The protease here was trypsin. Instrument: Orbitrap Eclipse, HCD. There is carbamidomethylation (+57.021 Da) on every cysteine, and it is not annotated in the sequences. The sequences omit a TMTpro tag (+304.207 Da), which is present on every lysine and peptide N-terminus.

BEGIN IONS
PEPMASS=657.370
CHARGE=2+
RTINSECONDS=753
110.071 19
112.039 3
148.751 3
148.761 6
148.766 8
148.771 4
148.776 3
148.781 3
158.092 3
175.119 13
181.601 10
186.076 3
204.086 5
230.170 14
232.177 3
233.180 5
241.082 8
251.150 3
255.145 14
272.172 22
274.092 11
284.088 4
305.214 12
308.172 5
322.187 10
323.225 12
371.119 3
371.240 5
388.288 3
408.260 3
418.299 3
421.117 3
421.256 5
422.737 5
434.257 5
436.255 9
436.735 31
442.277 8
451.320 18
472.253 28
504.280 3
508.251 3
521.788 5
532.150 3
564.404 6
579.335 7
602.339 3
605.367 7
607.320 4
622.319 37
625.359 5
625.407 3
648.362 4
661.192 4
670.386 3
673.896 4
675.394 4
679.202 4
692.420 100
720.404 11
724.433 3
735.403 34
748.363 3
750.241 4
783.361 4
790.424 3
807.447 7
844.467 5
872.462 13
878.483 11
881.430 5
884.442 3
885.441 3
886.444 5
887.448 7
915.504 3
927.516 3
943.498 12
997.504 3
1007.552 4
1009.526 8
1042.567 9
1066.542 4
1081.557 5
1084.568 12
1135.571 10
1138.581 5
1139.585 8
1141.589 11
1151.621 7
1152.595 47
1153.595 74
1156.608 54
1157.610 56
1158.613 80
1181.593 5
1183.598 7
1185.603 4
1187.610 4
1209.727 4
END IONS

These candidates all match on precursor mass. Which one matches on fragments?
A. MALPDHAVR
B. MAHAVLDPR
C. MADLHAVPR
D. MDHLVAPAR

C.

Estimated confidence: 99%
Fragment annotation: {"y1 +R": 175.119, "y2 +P": 272.172, "y3 +V": 371.240, "y4 +A": 442.277, "y5 +H": 579.335, "y6 +L": 692.420, "y7 +D": 807.447, "y8 +A": 878.483, "b1 +M": 436.255, "b3 +AD": 622.319, "b4 +L": 735.403, "b5 +H": 872.462, "b5^2": 436.735, "b6 +A": 943.498, "b6^2": 472.253, "b7 +V": 1042.567, "b7^2": 521.788, "y1-NH3": 158.092, "y2-NH3": 255.145, "y6-NH3": 675.394, "y7-NH3": 790.424, "a1": 408.260, "a5": 844.467, "a6": 915.504, "prec-H2O^2": 648.362, "int(HAV)": 308.172, "int(LHA)": 322.187, "int(LHAV)": 421.256, "H immonium": 110.071, "cleaved tag": 305.214}